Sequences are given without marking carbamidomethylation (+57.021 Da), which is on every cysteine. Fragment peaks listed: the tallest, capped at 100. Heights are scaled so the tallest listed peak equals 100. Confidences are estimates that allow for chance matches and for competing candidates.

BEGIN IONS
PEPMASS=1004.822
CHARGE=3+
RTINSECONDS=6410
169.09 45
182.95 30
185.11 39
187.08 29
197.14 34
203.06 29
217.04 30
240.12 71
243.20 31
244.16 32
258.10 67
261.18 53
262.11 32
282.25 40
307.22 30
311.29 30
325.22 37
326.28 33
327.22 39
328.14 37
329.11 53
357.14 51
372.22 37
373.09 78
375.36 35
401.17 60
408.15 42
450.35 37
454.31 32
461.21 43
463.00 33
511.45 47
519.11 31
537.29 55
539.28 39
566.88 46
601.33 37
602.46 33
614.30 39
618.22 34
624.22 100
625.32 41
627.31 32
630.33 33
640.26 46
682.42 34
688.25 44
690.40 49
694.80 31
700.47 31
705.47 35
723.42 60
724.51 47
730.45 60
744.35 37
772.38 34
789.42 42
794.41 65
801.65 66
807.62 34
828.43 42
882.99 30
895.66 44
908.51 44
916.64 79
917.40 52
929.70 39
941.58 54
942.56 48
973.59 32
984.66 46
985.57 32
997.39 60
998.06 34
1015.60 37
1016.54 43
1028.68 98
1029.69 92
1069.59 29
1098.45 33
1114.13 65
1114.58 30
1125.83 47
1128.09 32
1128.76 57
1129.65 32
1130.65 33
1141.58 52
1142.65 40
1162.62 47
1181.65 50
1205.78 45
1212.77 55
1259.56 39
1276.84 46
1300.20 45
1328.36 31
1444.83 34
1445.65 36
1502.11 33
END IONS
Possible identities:
1. LLGGLM[+15.9949]EADVNEEGVQEALSFAVSEFNK, firm
Mods: oxidation on M6
Calculated mass: 3011.4434 Da
Matched intensity: 24%
Cleavages seen: 17 of 27
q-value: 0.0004
Observed mass: 3011.444 Da
Interpreted peaks:
261.18: y2
408.15: y3
454.31: b5
537.29: y4
601.33: b6
624.22: y5
625.32: y5 M+1
723.42: y6
730.45: b7
772.38: b15(2+)
794.41: y7
916.64: b9
941.58: y8
1015.60: b10
1028.68: y9
1141.58: y10
1142.65: y10 M+1
1212.77: y11
1444.83: b14
1445.65: b14 M+1

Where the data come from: Proteolysis: trypsin. Fragmentation was done with HCD. MS2 resolution: low (0.5 m/z tolerance).